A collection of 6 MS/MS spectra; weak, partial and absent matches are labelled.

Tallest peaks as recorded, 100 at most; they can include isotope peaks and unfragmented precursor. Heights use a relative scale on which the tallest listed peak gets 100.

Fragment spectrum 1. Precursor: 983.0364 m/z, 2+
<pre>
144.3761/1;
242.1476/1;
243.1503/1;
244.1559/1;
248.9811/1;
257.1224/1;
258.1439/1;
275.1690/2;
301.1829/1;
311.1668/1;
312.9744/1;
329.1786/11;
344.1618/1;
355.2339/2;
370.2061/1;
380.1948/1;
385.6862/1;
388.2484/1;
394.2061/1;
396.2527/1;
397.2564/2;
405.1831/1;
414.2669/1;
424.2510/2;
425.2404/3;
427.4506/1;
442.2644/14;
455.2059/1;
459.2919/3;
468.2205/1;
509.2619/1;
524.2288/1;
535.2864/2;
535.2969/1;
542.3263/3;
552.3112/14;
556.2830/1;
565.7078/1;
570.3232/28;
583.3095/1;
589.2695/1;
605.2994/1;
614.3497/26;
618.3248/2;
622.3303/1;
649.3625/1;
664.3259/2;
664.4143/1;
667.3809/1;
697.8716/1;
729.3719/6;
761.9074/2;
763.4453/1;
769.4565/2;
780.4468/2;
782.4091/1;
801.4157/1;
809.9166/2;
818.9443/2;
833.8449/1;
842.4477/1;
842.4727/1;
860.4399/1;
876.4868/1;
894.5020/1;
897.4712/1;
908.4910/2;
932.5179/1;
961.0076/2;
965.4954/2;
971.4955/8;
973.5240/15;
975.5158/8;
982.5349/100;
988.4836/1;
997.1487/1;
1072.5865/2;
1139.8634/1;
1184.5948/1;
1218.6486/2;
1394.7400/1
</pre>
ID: not identified

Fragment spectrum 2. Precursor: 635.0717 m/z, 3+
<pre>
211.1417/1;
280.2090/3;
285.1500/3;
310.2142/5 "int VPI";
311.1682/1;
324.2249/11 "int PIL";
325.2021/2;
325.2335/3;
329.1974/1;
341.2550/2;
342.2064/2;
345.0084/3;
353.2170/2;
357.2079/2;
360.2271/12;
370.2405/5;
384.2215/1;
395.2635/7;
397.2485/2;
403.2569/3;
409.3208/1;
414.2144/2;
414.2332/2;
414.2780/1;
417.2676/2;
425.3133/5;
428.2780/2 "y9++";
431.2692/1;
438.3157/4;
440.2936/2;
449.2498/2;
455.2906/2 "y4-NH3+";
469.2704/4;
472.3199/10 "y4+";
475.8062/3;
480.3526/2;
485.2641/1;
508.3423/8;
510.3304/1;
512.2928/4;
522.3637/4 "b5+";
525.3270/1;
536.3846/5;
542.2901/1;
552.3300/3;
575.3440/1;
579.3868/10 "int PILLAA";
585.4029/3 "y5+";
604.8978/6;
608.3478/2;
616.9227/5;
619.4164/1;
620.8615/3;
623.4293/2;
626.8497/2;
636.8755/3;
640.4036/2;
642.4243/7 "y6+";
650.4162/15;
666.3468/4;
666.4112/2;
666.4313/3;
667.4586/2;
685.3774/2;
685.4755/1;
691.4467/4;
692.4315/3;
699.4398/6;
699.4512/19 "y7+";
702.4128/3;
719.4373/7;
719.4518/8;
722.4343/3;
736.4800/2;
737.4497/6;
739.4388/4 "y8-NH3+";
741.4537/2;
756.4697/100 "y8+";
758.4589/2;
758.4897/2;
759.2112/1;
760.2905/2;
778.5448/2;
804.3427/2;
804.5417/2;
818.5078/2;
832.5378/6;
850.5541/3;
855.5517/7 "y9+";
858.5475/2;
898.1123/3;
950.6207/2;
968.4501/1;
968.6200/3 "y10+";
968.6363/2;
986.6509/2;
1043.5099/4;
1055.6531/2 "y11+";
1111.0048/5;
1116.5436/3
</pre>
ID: VVPILLAAASLVGGGLVALR[+14.0157]
Assignment confidence: 35%
Next best: other (confidence 65%)

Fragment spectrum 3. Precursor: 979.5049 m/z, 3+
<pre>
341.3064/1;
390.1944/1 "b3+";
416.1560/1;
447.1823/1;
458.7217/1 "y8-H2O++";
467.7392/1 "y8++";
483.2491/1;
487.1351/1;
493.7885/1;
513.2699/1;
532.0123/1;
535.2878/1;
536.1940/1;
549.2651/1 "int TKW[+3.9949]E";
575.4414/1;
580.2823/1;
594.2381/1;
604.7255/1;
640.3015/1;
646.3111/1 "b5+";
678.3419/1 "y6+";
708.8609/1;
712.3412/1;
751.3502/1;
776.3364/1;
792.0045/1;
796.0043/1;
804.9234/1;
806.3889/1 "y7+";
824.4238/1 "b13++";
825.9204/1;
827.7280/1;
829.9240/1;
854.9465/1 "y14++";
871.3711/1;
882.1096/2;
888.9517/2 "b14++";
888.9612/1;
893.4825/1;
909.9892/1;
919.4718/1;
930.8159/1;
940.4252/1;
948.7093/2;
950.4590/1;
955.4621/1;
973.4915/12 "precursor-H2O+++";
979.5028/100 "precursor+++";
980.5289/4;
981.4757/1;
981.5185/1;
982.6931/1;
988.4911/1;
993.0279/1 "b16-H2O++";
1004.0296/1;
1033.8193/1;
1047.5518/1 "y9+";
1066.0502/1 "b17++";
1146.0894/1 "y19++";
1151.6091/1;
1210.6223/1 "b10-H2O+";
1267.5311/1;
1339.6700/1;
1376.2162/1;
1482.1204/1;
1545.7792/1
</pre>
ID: FLEQQNQVLQTKW[+3.9949]ELLQQVDTSTR
Assignment confidence: 40%
Next best: other (confidence 60%)

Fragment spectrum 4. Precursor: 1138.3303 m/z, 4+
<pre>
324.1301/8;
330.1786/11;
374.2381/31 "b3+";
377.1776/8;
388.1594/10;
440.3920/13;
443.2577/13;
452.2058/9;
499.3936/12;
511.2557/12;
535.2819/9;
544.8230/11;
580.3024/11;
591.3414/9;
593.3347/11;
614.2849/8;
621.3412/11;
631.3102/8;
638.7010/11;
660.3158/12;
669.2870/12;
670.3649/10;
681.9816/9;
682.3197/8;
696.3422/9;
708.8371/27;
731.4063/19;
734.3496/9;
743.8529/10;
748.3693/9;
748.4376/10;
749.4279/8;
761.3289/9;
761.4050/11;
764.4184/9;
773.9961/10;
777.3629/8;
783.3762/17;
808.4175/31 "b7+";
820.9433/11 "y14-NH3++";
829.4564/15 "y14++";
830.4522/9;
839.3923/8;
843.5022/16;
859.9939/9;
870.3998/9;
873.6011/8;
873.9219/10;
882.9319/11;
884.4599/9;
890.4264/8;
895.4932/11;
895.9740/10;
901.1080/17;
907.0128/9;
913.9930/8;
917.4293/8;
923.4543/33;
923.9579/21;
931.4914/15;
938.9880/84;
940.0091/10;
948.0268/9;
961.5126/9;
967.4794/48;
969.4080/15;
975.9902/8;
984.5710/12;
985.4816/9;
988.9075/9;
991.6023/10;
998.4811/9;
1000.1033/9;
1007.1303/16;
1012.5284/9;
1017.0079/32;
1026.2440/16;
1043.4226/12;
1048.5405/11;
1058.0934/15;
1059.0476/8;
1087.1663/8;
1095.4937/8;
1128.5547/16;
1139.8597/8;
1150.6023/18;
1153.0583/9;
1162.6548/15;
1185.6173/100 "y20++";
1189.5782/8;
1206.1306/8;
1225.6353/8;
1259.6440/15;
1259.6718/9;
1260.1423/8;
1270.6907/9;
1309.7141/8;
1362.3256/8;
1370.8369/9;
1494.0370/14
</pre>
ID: IFLVGDYSSSAEFFVTVAVFAFLYSMGALATYIFLQNKYR via the M+1 peak
Assignment confidence: 15%
Next best: IFLVGDYSSSAEFFVTVAVFAFLYSMGALATYIFLQN[+0.9840]KYR (confidence 5%); IFLVGDYSSSAEFFVTVAVFAFLYSMGALATYIFLQ[+0.9840]NKYR (confidence 5%); other (confidence 75%)

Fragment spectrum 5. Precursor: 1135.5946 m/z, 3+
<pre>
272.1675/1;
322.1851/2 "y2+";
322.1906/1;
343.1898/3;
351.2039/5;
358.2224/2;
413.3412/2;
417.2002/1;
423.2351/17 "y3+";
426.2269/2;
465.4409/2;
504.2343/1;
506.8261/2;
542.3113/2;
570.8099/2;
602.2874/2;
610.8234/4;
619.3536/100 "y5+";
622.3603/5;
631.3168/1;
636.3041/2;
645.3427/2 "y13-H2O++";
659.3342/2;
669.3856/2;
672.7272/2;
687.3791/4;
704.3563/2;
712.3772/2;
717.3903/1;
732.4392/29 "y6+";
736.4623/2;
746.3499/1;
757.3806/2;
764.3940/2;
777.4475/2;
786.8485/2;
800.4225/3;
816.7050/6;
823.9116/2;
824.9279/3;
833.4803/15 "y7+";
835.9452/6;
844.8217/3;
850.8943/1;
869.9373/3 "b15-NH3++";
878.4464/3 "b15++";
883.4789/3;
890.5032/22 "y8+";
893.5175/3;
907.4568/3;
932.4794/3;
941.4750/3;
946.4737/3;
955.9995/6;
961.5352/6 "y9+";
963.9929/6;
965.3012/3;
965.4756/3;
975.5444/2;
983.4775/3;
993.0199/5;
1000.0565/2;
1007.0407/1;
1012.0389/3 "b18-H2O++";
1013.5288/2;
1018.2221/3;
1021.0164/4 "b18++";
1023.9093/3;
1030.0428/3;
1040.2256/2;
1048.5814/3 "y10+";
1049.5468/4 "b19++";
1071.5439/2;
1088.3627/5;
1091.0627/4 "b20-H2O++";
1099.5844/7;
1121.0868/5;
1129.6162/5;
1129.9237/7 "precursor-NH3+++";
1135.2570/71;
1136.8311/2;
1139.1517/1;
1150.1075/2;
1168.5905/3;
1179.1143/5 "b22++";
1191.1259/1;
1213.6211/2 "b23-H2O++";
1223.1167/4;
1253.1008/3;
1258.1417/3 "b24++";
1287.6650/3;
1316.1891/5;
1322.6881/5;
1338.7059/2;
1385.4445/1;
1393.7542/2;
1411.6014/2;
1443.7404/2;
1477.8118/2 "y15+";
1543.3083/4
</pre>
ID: KN[+0.9840]PFSFFAGIFQAWITALGTASSAGTLPVTFR
Assignment confidence: 40%
Next best: KNPFSFFAGIFQ[+0.9840]AWITALGTASSAGTLPVTFR (confidence 20%); KNPFSFFAGIFQAWITALGTASSAGTLPVTFR via the M+1 peak (confidence 15%); other (confidence 25%)

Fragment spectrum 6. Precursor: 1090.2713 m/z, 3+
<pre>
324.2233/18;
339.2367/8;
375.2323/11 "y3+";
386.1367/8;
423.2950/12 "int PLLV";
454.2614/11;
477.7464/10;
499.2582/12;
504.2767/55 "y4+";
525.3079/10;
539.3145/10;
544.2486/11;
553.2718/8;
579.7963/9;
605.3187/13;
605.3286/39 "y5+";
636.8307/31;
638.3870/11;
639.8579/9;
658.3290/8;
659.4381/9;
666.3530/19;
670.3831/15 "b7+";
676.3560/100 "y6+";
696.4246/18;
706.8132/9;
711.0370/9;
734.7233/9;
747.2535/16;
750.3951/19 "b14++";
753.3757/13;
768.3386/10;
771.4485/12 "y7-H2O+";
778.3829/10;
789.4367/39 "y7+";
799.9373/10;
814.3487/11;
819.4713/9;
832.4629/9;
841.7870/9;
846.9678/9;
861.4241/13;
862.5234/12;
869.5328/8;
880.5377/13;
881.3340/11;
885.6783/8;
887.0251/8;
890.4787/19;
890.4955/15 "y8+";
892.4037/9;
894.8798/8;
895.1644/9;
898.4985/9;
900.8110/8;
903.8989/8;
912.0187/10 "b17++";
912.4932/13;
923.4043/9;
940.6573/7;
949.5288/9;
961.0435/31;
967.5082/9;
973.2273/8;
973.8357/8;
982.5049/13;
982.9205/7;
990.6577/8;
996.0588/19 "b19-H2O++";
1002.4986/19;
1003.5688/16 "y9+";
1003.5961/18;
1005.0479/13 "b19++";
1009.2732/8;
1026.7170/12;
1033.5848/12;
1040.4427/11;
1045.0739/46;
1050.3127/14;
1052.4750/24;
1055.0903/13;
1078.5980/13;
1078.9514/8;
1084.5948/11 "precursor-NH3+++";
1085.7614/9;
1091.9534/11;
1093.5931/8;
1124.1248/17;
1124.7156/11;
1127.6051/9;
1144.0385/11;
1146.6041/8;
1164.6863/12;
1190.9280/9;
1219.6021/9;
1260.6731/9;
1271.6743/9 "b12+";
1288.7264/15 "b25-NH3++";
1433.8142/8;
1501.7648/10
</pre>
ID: KGGISNILEEMVVQ[+0.9840]PLLVSVSALTLATETVR
Assignment confidence: 65%
Next best: KGGISNILEEMVVQPLLVSVSALTLATETVR via the M+1 peak (confidence 15%); other (confidence 20%)
A deamidated peptide is hard to tell from a heavier isotope of the unmodified one.

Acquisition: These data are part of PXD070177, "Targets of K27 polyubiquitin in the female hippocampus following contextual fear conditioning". Sample from Rattus norvegicus. The study identifies proteins modified by K27-linked polyubiquitin in the dorsal hippocampus CA1 region of female rats after contextual fear conditioning, compared with naive animals. K27 polyubiquitinated proteins were immunoprecipitated and analysed by LC-MS/MS, with each sample run in duplicate. Proteins were digested with trypsin. For these measurements the instrument was Bruker Daltonics timsTOF series.